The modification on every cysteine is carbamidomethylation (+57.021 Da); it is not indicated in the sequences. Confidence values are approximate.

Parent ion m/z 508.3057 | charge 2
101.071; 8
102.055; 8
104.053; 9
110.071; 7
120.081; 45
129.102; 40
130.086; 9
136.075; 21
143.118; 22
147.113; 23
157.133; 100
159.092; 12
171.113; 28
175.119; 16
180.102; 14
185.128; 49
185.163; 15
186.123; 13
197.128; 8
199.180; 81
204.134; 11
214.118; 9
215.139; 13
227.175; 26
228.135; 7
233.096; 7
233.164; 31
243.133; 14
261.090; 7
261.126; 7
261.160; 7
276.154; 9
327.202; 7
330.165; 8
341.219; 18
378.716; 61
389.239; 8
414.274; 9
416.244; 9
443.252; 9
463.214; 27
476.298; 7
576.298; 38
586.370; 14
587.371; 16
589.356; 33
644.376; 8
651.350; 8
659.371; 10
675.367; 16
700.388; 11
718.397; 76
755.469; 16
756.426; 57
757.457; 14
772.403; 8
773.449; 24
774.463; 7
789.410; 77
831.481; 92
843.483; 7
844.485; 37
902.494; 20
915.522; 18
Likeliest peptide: ALIESLLEK
Chance of being right: 75%
Could also be: ALIESLIEK (25%)
I/L variants: identical fragment masses.
Labelled peaks (best match): {"imm E": 102.06, "y1-H2O": 129.10, "y1-NH3": 130.09, "y1": 147.11, "a2": 157.13, "b2": 185.13, "y2": 276.15, "internal IES": 330.17, "y3": 389.24, "y7 2+": 416.24, "internal LIES": 443.25, "y5": 589.36, "y6-H2O": 700.39, "y6": 718.40, "y7": 831.48}
Looks chimeric with: IINVLGSDGK [z=2] - y2 204.13, b2 227.18, b3 341.22, y5 463.21, y6 576.30, y7 675.37, y8 789.41, y9 902.49

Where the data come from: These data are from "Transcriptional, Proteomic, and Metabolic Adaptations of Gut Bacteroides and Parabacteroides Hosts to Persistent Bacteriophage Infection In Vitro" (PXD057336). The enzyme used for digestion was trypsin. Acquired on Orbitrap Exploris 480 with HCD.